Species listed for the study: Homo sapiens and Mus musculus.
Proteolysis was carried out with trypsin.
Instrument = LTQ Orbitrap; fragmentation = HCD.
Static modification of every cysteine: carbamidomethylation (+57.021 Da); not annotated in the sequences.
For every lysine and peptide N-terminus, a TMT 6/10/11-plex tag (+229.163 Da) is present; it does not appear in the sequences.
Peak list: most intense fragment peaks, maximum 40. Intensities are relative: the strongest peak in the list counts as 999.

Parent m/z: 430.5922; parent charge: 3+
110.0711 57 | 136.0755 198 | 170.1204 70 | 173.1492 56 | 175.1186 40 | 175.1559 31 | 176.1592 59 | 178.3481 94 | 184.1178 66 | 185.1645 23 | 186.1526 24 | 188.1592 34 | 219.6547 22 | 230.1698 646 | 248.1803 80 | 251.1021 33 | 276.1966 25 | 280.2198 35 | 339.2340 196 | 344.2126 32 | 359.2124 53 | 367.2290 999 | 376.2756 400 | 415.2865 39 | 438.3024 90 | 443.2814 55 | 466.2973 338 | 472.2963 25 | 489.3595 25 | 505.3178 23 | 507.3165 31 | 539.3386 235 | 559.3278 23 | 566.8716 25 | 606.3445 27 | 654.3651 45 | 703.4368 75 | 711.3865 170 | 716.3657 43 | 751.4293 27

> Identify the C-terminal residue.
It is lysine (K).

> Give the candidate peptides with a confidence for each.
HVIGDYK (confidence 99%)

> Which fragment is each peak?
110.0711 -> imm H, 136.0755 -> imm Y, 184.1178 -> b1²⁺, 230.1698 -> cleaved tag, 339.2340 -> a1, 367.2290 -> b1, 376.2756 -> y1, 438.3024 -> a2, 466.2973 -> b2, 539.3386 -> y2, 654.3651 -> y3, 711.3865 -> y4, 751.4293 -> b5

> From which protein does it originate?
Non-structural maintenance of chromosomes element 3 homolog (NSMCE3, Q96MG7, Homo sapiens), residues 114 to 120.